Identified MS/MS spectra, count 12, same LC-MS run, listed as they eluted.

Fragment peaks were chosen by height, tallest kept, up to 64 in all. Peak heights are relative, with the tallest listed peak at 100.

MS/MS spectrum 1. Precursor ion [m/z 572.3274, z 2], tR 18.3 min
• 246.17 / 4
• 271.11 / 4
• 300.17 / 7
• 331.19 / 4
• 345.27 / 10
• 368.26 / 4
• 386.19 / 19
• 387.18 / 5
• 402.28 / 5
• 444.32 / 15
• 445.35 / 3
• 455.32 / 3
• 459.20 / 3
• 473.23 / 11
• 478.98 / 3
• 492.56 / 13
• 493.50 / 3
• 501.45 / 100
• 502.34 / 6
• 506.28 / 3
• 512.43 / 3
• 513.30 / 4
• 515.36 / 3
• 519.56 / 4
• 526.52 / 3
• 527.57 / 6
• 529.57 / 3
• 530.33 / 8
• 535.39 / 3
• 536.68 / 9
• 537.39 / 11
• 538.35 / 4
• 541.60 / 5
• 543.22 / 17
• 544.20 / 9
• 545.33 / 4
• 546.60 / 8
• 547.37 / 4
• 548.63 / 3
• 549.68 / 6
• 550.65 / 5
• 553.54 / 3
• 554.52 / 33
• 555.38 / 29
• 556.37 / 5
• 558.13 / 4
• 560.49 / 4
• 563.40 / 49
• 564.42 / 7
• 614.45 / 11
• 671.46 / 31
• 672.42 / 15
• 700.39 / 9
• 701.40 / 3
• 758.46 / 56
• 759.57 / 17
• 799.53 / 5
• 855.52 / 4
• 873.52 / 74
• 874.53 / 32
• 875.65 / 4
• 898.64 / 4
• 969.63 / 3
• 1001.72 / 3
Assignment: AAKDSGAVVVAR
Probability: 99%
Alternative assignments: nothing close
Modified residues: none
Elemental formula: C48H86N16O16
Bonds covered: 10 of 11
Order taken from the database: none
Interpreted peaks:
y2: 246.17
y3: 345.27
y4: 444.32
y5: 543.22
y6: 614.45
y7: 671.46
y8: 758.46
y9: 873.52
y10^2: 501.45
b3: 271.11
b4: 386.19
b5: 473.23
b6: 530.33
b8: 700.39
b9: 799.53
b10: 898.64
b11: 969.63
y9-H2O: 855.52
y10-H2O^2: 492.56
b4-H2O: 368.26
b5-H2O: 455.32
b6-NH3: 513.30
p-H2O^2: 563.40
b4 M+1: 387.18
y7 M+1: 672.42
b8 M+1: 701.40
y8 M+1: 759.57
y9 M+1: 874.53

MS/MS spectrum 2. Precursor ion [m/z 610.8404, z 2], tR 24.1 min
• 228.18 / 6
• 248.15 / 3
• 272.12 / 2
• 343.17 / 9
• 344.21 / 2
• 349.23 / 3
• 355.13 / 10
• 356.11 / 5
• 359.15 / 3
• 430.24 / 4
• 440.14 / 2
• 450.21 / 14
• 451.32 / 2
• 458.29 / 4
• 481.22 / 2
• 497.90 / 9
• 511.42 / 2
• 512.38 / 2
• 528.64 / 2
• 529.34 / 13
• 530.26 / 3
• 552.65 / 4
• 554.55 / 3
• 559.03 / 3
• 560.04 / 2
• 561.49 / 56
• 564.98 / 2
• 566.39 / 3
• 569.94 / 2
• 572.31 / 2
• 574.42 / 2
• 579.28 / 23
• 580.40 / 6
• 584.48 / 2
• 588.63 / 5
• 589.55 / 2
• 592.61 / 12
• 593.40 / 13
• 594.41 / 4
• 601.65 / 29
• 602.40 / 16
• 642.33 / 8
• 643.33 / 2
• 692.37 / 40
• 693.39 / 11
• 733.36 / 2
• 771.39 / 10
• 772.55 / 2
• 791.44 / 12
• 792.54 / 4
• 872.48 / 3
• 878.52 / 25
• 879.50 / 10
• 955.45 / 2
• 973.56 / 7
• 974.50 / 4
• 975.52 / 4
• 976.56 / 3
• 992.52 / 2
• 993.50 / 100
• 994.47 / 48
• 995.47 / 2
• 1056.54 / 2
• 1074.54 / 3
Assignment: VKDSVLETTTK
Probability: 99%
Alternative assignments: nothing close
Modified residues: none
Elemental formula: C52H93N13O20
Bonds covered: 10 of 10
Order taken from the database: none
Interpreted peaks:
y2: 248.15
y3: 349.23
y4: 450.21
y5: 579.28
y6: 692.37
y7: 791.44
y8: 878.52
y9: 993.50
y10^2: 561.49
b2: 228.18
b3: 343.17
b4: 430.24
b5: 529.34
b6: 642.33
b7: 771.39
b8: 872.48
b9: 973.56
b10: 1074.54
y9-H2O: 975.52
b10-H2O: 1056.54
p-H2O^2: 601.65
y4 M+1: 451.32
b5 M+1: 530.26
y5 M+1: 580.40
b6 M+1: 643.33
y6 M+1: 693.39
b7 M+1: 772.55
y7 M+1: 792.54
y8 M+1: 879.50
b9 M+1: 974.50
y9 M+1: 994.47

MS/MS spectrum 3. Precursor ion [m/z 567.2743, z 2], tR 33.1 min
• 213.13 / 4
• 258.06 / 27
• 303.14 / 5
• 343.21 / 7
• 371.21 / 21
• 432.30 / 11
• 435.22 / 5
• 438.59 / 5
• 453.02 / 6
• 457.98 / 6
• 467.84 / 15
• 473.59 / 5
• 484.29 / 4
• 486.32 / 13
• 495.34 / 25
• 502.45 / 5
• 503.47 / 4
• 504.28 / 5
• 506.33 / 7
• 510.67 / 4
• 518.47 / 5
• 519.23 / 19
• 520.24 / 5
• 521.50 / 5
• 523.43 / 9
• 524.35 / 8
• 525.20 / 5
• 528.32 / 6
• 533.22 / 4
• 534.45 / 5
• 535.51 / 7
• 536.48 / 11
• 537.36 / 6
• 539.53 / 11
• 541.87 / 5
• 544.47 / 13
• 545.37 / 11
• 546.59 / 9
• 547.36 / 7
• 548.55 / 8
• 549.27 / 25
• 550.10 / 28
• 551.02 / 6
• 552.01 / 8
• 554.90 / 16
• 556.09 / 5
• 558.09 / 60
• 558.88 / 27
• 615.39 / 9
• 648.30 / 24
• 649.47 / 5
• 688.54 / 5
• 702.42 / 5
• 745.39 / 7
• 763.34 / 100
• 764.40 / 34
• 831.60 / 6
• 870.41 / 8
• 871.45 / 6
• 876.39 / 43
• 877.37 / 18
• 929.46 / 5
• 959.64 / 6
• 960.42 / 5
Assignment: SGLIDESEQR
Probability: 99%
Alternative assignments: nothing close
Modified residues: none
Elemental formula: C45H76N14O20
Bonds covered: 7 of 9
Order taken from the database: S1-G2, Q9-R10
Interpreted peaks:
y2: 303.14
y3: 432.30
y4: 519.23
y5: 648.30
y6: 763.34
y7: 876.39
y8^2: 495.34
b3: 258.06
b4: 371.21
b5: 486.32
b6: 615.39
b7: 702.42
y6-H2O: 745.39
a4: 343.21
p-H2O^2: 558.09
y4 M+1: 520.24
y5 M+1: 649.47
y6 M+1: 764.40
y7 M+1: 877.37

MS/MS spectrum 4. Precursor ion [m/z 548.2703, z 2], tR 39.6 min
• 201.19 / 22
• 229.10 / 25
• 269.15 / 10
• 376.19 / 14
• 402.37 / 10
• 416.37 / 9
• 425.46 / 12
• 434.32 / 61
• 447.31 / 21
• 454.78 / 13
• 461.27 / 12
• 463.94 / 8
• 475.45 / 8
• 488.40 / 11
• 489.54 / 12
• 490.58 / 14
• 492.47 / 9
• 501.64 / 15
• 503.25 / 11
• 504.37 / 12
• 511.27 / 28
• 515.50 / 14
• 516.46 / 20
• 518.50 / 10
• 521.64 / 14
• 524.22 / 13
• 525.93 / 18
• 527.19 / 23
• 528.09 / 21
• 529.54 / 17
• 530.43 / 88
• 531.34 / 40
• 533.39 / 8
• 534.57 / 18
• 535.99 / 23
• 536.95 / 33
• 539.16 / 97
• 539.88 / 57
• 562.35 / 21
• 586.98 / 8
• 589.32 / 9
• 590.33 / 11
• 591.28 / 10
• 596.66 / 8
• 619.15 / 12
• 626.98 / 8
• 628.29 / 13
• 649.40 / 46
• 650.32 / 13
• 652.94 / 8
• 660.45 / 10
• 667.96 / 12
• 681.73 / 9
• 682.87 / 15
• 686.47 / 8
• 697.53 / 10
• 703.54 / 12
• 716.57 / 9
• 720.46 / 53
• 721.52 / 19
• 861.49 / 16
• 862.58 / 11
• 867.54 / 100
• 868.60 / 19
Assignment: DIFASTNEAK
Probability: 99%
Alternative assignments: nothing close
Modified residues: none
Elemental formula: C47H74N12O18
Bonds covered: 5 of 9
Order taken from the database: D1-I2, N7-K10
Interpreted peaks:
y4: 461.27
y5: 562.35
y6: 649.40
y7: 720.46
y8: 867.54
y8^2: 434.32
b2: 229.10
b3: 376.19
b4: 447.31
a2 or y2-NH3: 201.19
p-H2O^2: 539.16
y6 M+1: 650.32
y7 M+1: 721.52
y8 M+1: 868.60

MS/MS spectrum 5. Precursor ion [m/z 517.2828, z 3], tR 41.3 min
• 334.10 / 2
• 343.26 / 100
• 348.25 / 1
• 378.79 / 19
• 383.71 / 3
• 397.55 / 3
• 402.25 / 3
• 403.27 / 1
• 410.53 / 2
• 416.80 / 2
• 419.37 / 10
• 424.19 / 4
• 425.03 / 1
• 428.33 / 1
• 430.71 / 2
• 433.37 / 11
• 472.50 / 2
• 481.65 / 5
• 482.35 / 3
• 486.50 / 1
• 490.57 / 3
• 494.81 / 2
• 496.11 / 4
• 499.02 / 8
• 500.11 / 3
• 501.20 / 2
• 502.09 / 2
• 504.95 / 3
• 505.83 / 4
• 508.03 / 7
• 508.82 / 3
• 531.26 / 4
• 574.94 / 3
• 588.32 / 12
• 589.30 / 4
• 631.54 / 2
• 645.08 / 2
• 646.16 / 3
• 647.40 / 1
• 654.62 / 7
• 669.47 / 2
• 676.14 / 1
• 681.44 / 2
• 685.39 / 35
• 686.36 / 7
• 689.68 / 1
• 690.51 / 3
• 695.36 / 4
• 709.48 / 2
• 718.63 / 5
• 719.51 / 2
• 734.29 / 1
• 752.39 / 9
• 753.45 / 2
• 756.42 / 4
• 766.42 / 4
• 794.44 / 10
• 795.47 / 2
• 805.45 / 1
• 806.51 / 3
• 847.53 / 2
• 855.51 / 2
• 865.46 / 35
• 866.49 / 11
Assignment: IETHTIVAPGELNR
Probability: 99%
Alternative assignments: nothing close
Modified residues: none
Elemental formula: C67H112N20O22
Bonds covered: 7 of 13
Order taken from the database: I1-I6, N13-R14
Interpreted peaks:
y3: 402.25
y4: 531.26
y5: 588.32
y6: 685.39
y6^2: 343.26
y7: 756.42
y7^2: 378.79
b6: 695.36
b7: 794.44
b8: 865.46
b8^2: 433.37
b11^2: 574.94
b12^2: 631.54
y8-H2O^2: 419.37
y5 M+1: 589.30
y6 M+1: 686.36
b7 M+1: 795.47
b8 M+1: 866.49

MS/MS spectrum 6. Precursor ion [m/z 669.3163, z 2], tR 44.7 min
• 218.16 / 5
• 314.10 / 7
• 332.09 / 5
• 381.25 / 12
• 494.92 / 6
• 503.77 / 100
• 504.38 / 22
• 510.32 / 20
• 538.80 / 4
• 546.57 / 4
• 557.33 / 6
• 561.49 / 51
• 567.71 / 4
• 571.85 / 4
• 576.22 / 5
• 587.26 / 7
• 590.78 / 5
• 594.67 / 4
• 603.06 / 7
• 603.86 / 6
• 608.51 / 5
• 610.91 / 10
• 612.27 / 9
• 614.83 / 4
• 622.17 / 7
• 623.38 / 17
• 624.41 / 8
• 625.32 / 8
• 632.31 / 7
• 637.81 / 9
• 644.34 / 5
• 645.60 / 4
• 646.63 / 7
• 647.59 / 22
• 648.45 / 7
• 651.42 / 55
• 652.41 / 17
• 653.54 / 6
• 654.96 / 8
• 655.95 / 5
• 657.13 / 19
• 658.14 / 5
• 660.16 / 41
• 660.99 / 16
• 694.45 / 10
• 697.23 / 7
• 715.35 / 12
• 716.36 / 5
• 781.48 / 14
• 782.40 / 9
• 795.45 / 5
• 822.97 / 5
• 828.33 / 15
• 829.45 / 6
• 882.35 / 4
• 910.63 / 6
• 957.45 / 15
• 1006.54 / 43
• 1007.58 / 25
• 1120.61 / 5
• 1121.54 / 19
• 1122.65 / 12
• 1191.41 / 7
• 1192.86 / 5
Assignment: DTDPQSALEYAK
Probability: 99%
Alternative assignments: nothing close
Modified residues: none
Elemental formula: C57H88N14O23
Bonds covered: 9 of 11
Order taken from the database: D1-T2, P4-Q5
Interpreted peaks:
y2: 218.16
y3: 381.25
y4: 510.32
y5: 623.38
y6: 694.45
y7: 781.48
y9: 1006.54
y9^2: 503.77
y10: 1121.54
y10^2: 561.49
b3: 332.09
b5: 557.33
b6: 644.34
b7: 715.35
b8: 828.33
b9: 957.45
b10: 1120.61
b11: 1191.41
b3-H2O: 314.10
b7-H2O: 697.23
p-H2O^2: 660.16
y5 M+1: 624.41
b7 M+1: 716.36
y7 M+1: 782.40
b8 M+1: 829.45
y9 M+1: 1007.58
y10 M+1: 1122.65

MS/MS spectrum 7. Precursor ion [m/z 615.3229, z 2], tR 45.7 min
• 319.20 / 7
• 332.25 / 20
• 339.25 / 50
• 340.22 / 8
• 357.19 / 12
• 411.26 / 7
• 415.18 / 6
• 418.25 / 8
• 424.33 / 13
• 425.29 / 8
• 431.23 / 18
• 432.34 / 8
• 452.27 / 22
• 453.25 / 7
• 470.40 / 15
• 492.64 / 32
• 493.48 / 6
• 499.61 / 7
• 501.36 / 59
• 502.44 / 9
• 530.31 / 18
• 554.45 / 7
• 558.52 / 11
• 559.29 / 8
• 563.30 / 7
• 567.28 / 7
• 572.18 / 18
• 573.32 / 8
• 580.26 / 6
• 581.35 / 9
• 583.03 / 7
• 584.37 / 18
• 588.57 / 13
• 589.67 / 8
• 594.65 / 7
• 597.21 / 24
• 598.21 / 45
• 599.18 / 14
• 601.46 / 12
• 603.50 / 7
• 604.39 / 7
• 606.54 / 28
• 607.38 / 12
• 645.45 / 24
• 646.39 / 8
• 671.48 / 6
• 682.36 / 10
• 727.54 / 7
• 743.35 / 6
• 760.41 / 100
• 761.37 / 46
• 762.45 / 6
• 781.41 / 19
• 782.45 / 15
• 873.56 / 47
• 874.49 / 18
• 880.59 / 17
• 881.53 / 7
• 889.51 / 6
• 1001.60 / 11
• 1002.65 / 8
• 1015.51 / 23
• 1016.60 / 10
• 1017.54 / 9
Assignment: EVQIDDVVNAK
Probability: 99%
Alternative assignments: nothing close
Modified residues: none
Elemental formula: C52H88N14O20
Bonds covered: 7 of 10
Order taken from the database: E1-V2, N9-K11
Interpreted peaks:
y3: 332.25
y4: 431.23
y5: 530.31
y6: 645.45
y7: 760.41
y8: 873.56
y9: 1001.60
y9^2: 501.36
b3: 357.19
b4: 470.40
y7-NH3: 743.35
b3-H2O: 339.25
b4-H2O: 452.27
b5-H2O: 567.28
b6-H2O: 682.36
b7-H2O: 781.41
b8-H2O: 880.59
p-H2O^2: 606.54
y6 M+1: 646.39
y7 M+1: 761.37
y8 M+1: 874.49
y9 M+1: 1002.65

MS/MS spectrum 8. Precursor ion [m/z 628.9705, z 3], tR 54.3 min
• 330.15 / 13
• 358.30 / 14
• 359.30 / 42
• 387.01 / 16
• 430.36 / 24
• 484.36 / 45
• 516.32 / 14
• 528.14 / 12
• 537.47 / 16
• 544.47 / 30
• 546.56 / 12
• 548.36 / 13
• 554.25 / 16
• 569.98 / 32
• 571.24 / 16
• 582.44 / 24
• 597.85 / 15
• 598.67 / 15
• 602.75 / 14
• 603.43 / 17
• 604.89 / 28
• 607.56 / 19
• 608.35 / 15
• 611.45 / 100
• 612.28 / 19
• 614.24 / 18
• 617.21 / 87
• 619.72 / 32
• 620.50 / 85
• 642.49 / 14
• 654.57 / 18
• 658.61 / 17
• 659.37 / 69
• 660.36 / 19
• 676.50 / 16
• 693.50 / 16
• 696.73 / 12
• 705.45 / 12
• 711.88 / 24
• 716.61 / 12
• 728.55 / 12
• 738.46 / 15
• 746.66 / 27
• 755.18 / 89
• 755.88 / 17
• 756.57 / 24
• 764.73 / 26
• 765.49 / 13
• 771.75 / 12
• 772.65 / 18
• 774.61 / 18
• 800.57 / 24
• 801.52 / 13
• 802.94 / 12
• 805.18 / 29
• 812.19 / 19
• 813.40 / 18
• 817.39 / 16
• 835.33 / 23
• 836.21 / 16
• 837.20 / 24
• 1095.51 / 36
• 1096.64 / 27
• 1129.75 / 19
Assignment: EFVSDKEYDIDNAIAR
Probability: 99%
Alternative assignments: nothing close
Modified residues: none
Elemental formula: C82H125N21O30
Bonds covered: 7 of 15
Order taken from the database: E1-F2, V3-S4, K6-I10, I14-R16
Interpreted peaks:
y3: 359.30
y4: 430.36
y5: 544.47
y6: 659.37
y11^2: 654.57
y12^2: 711.88
y14^2: 805.18
b12^2: 728.55
b7-H2O: 817.39
b9-H2O: 1095.51
y13^2 or b13-H2O^2: 755.18
y6 M+1: 660.36
b9-H2O M+1: 1096.64

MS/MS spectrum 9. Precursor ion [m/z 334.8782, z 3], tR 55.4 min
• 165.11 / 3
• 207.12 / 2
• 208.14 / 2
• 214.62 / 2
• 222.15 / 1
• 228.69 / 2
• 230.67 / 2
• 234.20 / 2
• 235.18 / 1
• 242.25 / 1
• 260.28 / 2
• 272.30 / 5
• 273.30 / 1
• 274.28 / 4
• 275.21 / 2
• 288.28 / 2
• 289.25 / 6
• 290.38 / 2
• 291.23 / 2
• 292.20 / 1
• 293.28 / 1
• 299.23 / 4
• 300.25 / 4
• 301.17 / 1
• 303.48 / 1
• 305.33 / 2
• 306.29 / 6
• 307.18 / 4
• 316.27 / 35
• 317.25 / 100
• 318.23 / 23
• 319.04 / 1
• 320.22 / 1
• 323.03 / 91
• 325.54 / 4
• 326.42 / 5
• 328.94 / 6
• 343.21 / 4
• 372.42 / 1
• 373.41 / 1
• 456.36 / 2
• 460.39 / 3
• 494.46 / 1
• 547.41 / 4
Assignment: KDVLSSLLK
Probability: 90%
Alternative assignments: nothing close
Modified residues: none
Elemental formula: C45H83N11O14
Bonds covered: 3 of 8
Order taken from the database: K1-V3, S6-K9
Interpreted peaks:
y4: 460.39
y4^2: 230.67
y5: 547.41
y5^2: 274.28
b3: 343.21
b4: 456.36
b5^2: 272.30

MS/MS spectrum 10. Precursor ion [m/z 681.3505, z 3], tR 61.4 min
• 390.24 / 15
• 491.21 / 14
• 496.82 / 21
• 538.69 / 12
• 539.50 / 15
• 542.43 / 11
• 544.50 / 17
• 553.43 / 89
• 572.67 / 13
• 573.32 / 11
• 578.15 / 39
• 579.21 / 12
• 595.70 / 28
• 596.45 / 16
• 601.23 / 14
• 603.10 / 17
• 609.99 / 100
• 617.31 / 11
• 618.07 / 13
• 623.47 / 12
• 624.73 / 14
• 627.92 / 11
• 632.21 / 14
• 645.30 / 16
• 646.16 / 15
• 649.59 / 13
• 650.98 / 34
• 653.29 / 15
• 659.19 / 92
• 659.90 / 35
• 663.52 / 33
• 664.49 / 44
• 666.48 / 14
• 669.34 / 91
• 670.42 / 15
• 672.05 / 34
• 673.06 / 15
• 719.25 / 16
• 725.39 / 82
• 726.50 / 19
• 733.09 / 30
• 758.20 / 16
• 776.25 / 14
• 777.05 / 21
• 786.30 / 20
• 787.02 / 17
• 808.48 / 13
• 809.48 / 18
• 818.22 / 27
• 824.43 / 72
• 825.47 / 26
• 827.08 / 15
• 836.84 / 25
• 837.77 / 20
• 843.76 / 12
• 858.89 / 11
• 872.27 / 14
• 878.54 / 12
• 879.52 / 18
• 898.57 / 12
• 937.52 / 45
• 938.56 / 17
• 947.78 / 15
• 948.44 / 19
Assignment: M[Oxidation]KIDQM[Oxidation]VNILVFSTDQK
Probability: 99%
Alternative assignments: nothing close
Modified residues: oxidation on M1 and oxidation on M6
Elemental formula: C88H148N22O29S2
Bonds covered: 8 of 16
Order taken from the database: M1-V7, D15-K17
Interpreted peaks:
y3: 390.24
y4: 491.21
y5: 578.15
y6: 725.39
y7: 824.43
y8: 937.52
b7: 878.54
b8^2: 496.82
b9^2: 553.43
b10^2: 609.99
b11^2: 659.19
b12^2: 733.09
b14^2: 827.08
b5 or y11^2: 632.21
b16^2 or y16^2: 948.44
y5 M+1: 579.21
y6 M+1: 726.50
y7 M+1: 825.47
y8 M+1: 938.56

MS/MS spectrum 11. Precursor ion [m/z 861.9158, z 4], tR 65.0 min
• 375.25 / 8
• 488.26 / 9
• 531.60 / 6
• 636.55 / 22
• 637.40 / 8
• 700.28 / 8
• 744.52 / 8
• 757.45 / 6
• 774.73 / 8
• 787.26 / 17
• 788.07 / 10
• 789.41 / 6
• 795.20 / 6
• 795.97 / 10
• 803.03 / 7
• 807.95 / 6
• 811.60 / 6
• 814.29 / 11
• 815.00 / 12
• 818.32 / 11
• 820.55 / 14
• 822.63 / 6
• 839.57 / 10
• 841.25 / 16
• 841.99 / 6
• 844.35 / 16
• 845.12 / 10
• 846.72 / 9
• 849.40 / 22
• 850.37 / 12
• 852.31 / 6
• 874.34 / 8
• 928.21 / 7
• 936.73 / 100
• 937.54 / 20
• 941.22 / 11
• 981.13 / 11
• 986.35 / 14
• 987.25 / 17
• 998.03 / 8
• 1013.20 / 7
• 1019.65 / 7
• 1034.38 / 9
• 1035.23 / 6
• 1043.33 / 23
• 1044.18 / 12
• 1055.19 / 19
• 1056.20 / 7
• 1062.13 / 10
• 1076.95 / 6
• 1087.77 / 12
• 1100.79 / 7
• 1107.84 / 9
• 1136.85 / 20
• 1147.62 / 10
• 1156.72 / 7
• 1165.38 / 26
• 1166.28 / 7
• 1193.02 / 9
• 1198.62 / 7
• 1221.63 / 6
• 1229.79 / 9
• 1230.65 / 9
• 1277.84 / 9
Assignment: M[Oxidation]NLLSEGILEDENVDENNQPINSGISVDKNK
Probability: 99%
Alternative assignments: nothing close
Modified residues: oxidation on M1
Elemental formula: C142H234N40O57S
Bonds covered: 13 of 30
Order taken from the database: M1-N2, S5-I8, D15-N17, N18-Q19, P20-I21, N22-K31
Interpreted peaks:
y12^2: 636.55
y14^2: 757.45
y17^2: 936.73
y18^2: 986.35
y19^2: 1043.33
y20^2: 1107.84
y21^2: 1165.38
y22^2: 1229.79
y29^3: 1062.13
b3: 375.25
b4: 488.26
b8: 874.34
b19^2: 1087.77
b21^2: 1193.02
y15^2 or y22-H2O^3: 814.29

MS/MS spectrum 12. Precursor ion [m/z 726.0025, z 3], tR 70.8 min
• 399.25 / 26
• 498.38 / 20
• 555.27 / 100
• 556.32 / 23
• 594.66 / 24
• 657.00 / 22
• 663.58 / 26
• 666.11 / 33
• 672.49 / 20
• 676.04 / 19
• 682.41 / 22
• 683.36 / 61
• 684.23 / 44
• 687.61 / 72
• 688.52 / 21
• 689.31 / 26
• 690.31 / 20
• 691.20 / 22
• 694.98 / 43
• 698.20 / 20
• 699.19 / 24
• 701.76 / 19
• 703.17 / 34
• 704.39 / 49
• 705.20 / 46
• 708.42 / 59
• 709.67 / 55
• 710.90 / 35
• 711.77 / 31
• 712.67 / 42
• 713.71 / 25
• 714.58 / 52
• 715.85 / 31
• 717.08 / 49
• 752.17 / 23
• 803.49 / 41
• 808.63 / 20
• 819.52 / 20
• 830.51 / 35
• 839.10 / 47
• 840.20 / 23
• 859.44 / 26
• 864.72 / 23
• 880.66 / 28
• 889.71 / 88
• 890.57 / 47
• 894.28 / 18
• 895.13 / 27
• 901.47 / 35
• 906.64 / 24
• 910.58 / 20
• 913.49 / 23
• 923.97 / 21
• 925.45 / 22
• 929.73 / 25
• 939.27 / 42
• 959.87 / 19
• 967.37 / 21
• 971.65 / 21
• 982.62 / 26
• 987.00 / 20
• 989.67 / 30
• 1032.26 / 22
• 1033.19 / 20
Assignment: ADLVTGM[Oxidation]VGEFDELQGFM[Oxidation]GK
Probability: 99%
Alternative assignments: nothing close
Modified residues: oxidation on M7 and oxidation on M18
Elemental formula: C94H146N22O33S2
Bonds covered: 11 of 19
Order taken from the database: A1-L3, G6-M7, G9-E10, F11-D12, E13-L14, M18-K20
Interpreted peaks:
y4: 498.38
y5: 555.27
y6: 683.36
y8: 925.45
y10^2: 594.66
y12^2: 687.61
y15^2: 839.10
y16^2: 889.71
y17^2: 939.27
b4: 399.25
b7: 704.39
b8: 803.49
b17^2: 913.49
y5 M+1: 556.32

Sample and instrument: The specimen is from Clostridioides difficile 050-P50-2011. Sample conditions: material: cells (cytoplasmic proteome); genotype: wild type; treatment: low iron; dose: 0.2 µM iron; time: exponential growth phase; medium: Clostridium difficile minimal medium (CDMM). Protein cleavage by trypsin. The measurements used LTQ Orbitrap Elite as the mass spectrometer and CID for fragmentation. MS2 resolution: low (0.5 m/z tolerance).